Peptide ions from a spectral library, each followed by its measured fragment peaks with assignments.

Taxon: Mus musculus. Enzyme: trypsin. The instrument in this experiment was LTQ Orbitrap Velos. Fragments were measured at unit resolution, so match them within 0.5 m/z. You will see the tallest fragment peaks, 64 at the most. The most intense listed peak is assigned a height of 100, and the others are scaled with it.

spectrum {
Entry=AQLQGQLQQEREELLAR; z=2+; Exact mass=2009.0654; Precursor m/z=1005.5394
m/z  int  Ion
472.49  31  y4+
601.42  25  y5+
730.60  31  y6+
756.79  14
785.47  14
786.50  12
849.91  15  y14++
867.47  12
869.62  27  y7-NH3+
886.68  29  y7+
887.69  16  y7+ M+1
906.35  27  y15++
907.25  12
937.49  18
946.78  13
951.92  11
972.02  26
975.58  14
976.44  22
978.38  12
979.47  13
981.12  25
982.89  11
984.97  38
987.92  45
988.81  80
989.69  15
991.07  32
991.98  12
995.13  15
996.48  54  p-H2O++
997.31  100
998.18  11
1057.28  13
1065.21  38
1107.68  12  b10-NH3+
1124.76  12  b10+
1125.95  11
1126.82  13
1157.93  17
1171.65  19
1237.64  20
1238.54  15
1254.84  18  y10-NH3+
1255.79  14  y10-NH3+ M+1
1280.92  25  b11+
1281.85  33
1299.70  12
1346.36  15
1367.88  14  y11-NH3+
1368.91  14  y11-NH3+ M+1
1409.93  29  b12+
1410.90  20  b12+ M+1
1411.95  12
1538.99  52  b13+
1539.93  35  b13+ M+1
1552.93  28
1554.08  22
1652.02  15  b14+
1810.20  12
1836.15  29  b16+
1837.16  32  b16+ M+1
1838.20  16
1855.31  16
}
Confidence: 0.99

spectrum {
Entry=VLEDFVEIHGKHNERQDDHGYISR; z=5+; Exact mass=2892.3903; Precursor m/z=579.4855
m/z  int  Ion
174.96  3  y1+
179.06  2
185.00  100  a2+
186.01  14
209.87  2
212.95  96  b2+
214.01  19
214.95  4
227.09  2
232.07  9
232.86  2
257.13  2
260.06  8
262.01  3  y2+
270.04  4
281.08  4
297.10  2
303.16  3
305.98  2
310.10  4
320.99  4
321.96  2
335.92  2
342.10  15  b3+
343.12  5
374.04  2
375.12  7  y3+
376.14  2  y3+ M+1
405.05  2
417.93  2
427.01  2
433.27  3
448.13  5
457.12  6  b4+
458.00  3
469.10  2
471.25  2
513.94  4
536.77  2
538.09  2
558.82  3
563.13  5
595.18  7  y5+
603.95  2
634.24  3  b11++
654.96  2
683.28  13  b17+++
684.41  2
733.27  5
745.32  2  y12++
755.24  2
759.91  2  b13++
770.30  5
806.27  2
812.17  4
828.33  2
833.23  2
855.32  2
858.33  2
874.26  2
878.24  2
899.30  22
900.25  6
924.27  2
}
Confidence: 0.99

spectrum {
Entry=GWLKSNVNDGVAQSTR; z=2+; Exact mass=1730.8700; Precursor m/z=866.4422
m/z  int  Ion
357.10  9
363.25  8  y3+
491.36  10  y4+
562.37  33  y5+
563.37  6  y5+ M+1
572.44  8  b5+
661.42  5  y6+
669.49  4  b6-NH3+
679.71  6
686.42  6  b6+
688.61  40  y13++
718.47  100  y7+
719.50  24  y7+ M+1
736.29  7
737.11  5
745.17  47  y14++
785.57  18  b7+
786.64  5  b7+ M+1
802.92  4
814.31  5
815.58  5  y8-H2O+
817.23  5
830.14  6
833.43  19  y8+
834.60  6  y8+ M+1
836.28  4
837.88  6
839.92  5
843.85  5
844.76  5
845.97  6
847.75  10
848.80  41
849.61  16
850.56  4
857.20  20
858.11  21
899.62  5  b8+
947.58  46  y9+
948.57  19  y9+ M+1
997.60  6  b9-NH3+
1014.62  57  b9+
1015.69  20  b9+ M+1
1046.72  18  y10+
1143.82  5
1153.77  5  b11-NH3+
1160.65  29  y11+
1161.75  14  y11+ M+1
1170.74  17  b11+
1171.78  10  b11+ M+1
1174.37  15
1229.70  8  y12-H2O+
1230.70  6
1231.56  4
1241.78  8  b12+
1242.84  4  b12+ M+1
1247.73  94  y12+
1248.72  46  y12+ M+1
1352.74  4  b13-NH3+
1358.81  4  y13-NH3+
1369.91  12  b13+
1370.93  6  b13+ M+1
1375.88  12  y13+
1376.79  7  y13+ M+1
}
Confidence: 0.99